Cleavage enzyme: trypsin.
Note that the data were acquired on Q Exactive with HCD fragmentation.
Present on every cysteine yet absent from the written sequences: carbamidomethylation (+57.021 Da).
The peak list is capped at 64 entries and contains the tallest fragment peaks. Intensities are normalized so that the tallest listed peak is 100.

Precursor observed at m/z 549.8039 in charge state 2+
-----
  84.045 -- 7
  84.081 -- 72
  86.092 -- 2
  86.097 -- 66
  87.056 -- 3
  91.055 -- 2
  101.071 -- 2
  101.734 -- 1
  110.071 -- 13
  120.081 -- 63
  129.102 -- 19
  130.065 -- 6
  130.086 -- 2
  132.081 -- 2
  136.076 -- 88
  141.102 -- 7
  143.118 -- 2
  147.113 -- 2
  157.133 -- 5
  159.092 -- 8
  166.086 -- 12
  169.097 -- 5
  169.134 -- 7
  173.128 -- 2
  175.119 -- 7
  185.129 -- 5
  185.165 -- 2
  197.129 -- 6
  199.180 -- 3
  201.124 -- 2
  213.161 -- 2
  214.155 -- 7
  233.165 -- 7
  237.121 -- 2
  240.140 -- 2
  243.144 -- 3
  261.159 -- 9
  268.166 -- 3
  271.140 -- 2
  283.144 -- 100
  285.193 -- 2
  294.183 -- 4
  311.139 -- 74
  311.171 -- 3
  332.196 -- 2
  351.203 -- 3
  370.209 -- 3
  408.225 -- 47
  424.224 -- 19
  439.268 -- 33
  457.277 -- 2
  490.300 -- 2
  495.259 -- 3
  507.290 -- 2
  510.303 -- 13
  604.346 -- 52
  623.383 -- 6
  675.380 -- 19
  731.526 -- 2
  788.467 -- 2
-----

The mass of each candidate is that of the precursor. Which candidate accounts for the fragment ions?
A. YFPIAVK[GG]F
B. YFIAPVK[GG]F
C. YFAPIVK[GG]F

Option: B; peptide: YFIAPVK[GG]F.

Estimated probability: 99%
Peak identities: y1 (166.09), y2 (408.23), y3 (507.29), y4 (604.35), y5 (675.38), y6 (788.47), b2 (311.14), b3 (424.22), b4 (495.26), a2 (283.14), internal AP-CO (141.10), internal IA-CO (157.13), internal AP (169.10), internal PV-CO (169.13), internal IA (185.13), internal PV (197.13), internal FI-CO (233.17), internal FI (261.16), internal APV (268.17), internal FIA (332.20), internal PVK[GG] (439.27), internal APVK[GG] (510.30), Imm-L/I (86.10), Imm-F (120.08), Imm-Y (136.08)